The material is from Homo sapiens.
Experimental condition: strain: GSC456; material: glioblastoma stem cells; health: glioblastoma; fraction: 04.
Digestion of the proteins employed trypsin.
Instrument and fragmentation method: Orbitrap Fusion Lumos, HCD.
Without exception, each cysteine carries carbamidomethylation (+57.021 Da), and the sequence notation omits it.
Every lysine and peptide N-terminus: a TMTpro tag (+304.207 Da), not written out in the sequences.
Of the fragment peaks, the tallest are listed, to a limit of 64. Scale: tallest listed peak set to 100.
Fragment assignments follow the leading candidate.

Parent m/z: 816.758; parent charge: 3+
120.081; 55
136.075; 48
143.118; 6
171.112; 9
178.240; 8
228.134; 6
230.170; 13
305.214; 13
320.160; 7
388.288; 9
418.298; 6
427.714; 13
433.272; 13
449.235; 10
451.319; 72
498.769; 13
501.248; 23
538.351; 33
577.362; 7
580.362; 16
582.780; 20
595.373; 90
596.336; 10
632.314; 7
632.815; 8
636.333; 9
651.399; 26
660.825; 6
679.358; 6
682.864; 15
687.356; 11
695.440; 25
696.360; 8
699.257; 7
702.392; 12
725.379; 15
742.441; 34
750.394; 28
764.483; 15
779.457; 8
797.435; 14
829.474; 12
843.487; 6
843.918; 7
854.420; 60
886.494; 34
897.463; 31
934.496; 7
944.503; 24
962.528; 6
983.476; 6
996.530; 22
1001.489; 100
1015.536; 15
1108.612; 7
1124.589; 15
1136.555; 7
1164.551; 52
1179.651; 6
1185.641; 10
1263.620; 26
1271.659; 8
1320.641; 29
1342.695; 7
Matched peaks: 451.319: y1 +K | 538.351: y2 +S | 595.373: y3 +G | 742.441: y4 +F | 829.474: y5 +S | 886.494: y6 +G | 1015.536: y7 +E | 1185.641: y9 +GL | 433.272: b1 +Q | 596.336: b2 +Y | 725.379: b3 +E | 854.420: b4 +E | 1001.489: b5 +F | 1164.551: b6 +Y | 1263.620: b7 +V | 1320.641: b8 +G | 577.362: y3-H2O | 983.476: b5-H2O | 1136.555: a6 | 143.118: GL-CO internal | 171.112: GL internal | 320.160: YVG internal | 120.081: Imm-F | 136.075: Imm-Y | 305.214: tag ion
Candidates, best first:
  QYEEFYVGLEGSFGSK, probability 99%
PTMs: only the fixed ones
Elemental formula: C101[13C]14H168N20[15N]4O34
Calculated mass: 2447.2506 Da
Bonds covered: 15 of 15
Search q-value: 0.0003
Protein's organism: Homo sapiens
Observed mass: 2447.252 Da
Order taken from the database: none
Apparently also in the isolation window: STGEAFVQFASQEIAEK, 3+, precursor 817.44. Ions: 580.362: y2 | 651.399: y3 | 679.358: b4 | 750.394: b5 | 764.483: y4 | 897.463: b6 | 996.530: b7 | 1108.612: y7 | 1124.589: b8 | 1179.651: y8 | 1271.659: b9 | 1342.695: b10